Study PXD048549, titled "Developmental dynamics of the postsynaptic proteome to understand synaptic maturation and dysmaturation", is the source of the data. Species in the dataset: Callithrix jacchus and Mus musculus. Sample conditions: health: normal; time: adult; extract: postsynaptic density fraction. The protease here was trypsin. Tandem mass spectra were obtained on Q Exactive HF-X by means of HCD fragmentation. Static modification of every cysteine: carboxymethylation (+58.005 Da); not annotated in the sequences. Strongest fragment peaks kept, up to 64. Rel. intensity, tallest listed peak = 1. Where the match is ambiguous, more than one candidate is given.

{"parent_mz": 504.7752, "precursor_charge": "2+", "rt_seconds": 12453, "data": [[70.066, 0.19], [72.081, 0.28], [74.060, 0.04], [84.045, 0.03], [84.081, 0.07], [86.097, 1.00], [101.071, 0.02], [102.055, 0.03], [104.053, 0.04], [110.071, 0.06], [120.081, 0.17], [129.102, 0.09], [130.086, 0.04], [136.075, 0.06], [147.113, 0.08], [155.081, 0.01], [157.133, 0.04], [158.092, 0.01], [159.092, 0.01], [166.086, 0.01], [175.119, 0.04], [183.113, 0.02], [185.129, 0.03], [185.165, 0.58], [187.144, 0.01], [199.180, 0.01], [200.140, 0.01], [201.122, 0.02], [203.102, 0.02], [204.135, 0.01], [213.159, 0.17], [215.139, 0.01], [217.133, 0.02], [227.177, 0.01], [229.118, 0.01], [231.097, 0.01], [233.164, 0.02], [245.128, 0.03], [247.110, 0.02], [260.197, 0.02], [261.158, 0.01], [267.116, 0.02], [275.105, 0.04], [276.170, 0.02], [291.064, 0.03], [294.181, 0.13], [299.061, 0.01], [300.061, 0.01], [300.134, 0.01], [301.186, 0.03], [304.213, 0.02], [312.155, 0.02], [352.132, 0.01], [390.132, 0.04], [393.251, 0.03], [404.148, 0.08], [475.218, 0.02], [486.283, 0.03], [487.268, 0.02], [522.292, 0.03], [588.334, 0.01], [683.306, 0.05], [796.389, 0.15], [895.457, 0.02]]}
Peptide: LVLCEVFK [0.99]
Modifications: only the fixed ones; Theoretical neutral mass: 1007.5362 Da; Cleavages seen: 7 of 7; Neutral mass: 1007.536 Da; Order taken from the database: none
Ion assignments:
* 72.081 = V immonium
* 84.045 = E-18 immonium
* 84.081 = K-17 immonium
* 86.097 = L/I immonium
* 102.055 = E immonium
* 120.081 = F immonium
* 129.102 = y(1)-18
* 130.086 = y(1)-17
* 147.113 = y(1)
* 185.165 = a(2)
* 201.122 = int(EV-28)
* 213.159 = b(2)
* 229.118 = int(EV)
* 247.110 = int(LC-28)
* 275.105 = int(LC)
* 276.170 = y(2)-18
* 291.064 = int(CE)
* 294.181 = y(2)
* 390.132 = int(CEV)
* 393.251 = y(3)
* 404.148 = int(LCE)
* 522.292 = y(4)
* 683.306 = y(5)
* 796.389 = y(6)
* 895.457 = y(7)